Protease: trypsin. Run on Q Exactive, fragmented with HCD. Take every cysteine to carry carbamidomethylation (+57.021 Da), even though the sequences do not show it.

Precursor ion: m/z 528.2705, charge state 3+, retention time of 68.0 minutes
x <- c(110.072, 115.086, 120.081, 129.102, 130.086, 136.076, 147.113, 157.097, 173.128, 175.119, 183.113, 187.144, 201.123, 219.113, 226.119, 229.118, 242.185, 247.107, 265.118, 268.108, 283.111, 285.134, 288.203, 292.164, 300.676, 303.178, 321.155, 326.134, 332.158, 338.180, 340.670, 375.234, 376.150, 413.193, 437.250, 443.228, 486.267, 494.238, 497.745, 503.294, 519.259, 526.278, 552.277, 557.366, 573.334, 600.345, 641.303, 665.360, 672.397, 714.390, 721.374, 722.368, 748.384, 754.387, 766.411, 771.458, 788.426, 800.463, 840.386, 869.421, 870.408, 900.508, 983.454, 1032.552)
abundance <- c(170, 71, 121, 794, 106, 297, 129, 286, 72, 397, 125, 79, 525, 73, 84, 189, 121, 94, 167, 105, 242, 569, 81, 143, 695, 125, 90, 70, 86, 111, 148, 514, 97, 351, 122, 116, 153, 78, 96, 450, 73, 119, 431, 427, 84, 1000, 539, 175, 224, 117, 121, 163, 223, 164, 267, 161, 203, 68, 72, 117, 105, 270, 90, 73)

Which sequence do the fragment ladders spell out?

Precursor at m/z 528.2705 and 3+, hence neutral mass 1581.790 Da.

The y-ion series, read from the C-terminus, with a start of 19.018 (water plus a proton):
y1 175.119: +156.101 = R
y2 288.203: +113.084 = L/I
y3 375.234: +87.031 = S
y4 503.294: +128.060 = Q
y5 600.345: +97.051 = P
y6 714.390: +114.045 = N
Step from the final y ion to the whole peptide (MH+): 868.41 = a gap, left open

b ladder (N-terminus first), start = proton (1.007):
b2 285.134: +284.127 = a gap consistent with F + H
b3 413.193: +128.059 = Q
b4 526.278: +113.085 = L/I
b5 641.303: +115.025 = D
b6 754.387: +113.084 = L/I
b7 869.421: +115.034 = D
b8 983.454: +114.033 = N

That gives {284.127}QLDLDNPQSLR; these steps do not settle the rest. L stands for leucine or isoleucine, which have the same mass.

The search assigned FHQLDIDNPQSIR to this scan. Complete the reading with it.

FH weighs 284.127, for the gap of 284.127.
Total: 1581.790 Da calculated, 1581.790 Da from the precursor.

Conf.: 99%
Peak assignments: 110.07 (imm. H), 120.08 (imm. F), 173.13 (internal SI-CO), 175.12 (y(1)), 183.11 (internal SI-H2O), 201.12 (internal SI), 226.12 (internal PQ), 229.12 (internal LD), 285.13 (b(2)), 288.20 (y(2)), 292.16 (y(5)-NH3 2+), 300.68 (y(5) 2+), 321.16 (b(5) 2+), 375.23 (y(3)), 413.19 (b(3)), 486.27 (y(4)-NH3), 494.24 (internal HQLD), 503.29 (y(4)), 526.28 (b(4)), 600.35 (y(5)), 641.30 (b(5)), 714.39 (y(6)), 754.39 (b(6)), 869.42 (b(7)), 983.45 (b(8))
Further peaks fit a co-eluting peptide: GVEVDPSLIK [z=2] - 147.11 (y(1)), 157.10 (b(2)), 557.37 (y(5)), 672.40 (y(6)), 771.46 (y(7)), 900.51 (y(8))